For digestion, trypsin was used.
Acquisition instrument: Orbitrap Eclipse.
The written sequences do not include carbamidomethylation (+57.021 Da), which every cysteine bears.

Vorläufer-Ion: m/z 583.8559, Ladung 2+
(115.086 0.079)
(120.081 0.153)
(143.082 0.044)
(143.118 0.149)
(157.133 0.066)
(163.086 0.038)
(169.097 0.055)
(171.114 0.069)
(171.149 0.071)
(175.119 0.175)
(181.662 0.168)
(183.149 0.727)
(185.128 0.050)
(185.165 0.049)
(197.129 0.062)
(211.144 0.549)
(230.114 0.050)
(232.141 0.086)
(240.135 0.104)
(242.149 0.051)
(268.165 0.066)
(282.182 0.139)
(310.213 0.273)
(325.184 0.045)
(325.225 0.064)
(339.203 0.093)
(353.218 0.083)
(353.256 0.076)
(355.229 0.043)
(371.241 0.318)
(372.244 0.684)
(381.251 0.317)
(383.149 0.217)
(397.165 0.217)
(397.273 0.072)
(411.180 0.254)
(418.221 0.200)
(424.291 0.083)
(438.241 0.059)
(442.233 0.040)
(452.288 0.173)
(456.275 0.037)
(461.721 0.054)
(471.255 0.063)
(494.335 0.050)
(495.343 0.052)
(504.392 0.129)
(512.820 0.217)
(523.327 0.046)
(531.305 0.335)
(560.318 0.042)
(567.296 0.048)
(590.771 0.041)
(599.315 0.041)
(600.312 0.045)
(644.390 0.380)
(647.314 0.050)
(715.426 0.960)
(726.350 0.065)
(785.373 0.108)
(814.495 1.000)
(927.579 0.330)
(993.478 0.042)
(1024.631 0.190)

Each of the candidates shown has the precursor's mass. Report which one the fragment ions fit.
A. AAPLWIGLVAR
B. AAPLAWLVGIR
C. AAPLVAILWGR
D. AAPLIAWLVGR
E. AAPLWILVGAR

Which one? C, AAPLVAILWGR. Matching b and y ions: 8 for A, 8 for B, 15 for C, 9 for D and 8 for E.

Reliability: 99%
Peak labels:
115.09: a2
143.08: b2
143.12: internal VA-CO
157.13: internal AI-CO
169.10: internal AP
171.11: internal VA
175.12: y1
183.15: internal PL-CO
185.13: internal AI
211.14: internal PL
232.14: y2
240.14: b3
282.18: internal APL
310.21: internal PLV
325.23: a4
353.22: b4
381.25: internal APLV
418.22: y3
424.29: a5
452.29: b5
494.34: internal PLVAI
512.82: y9++
523.33: b6
531.31: y4
644.39: y5
715.43: y6
814.50: y7
927.58: y8
1024.63: y9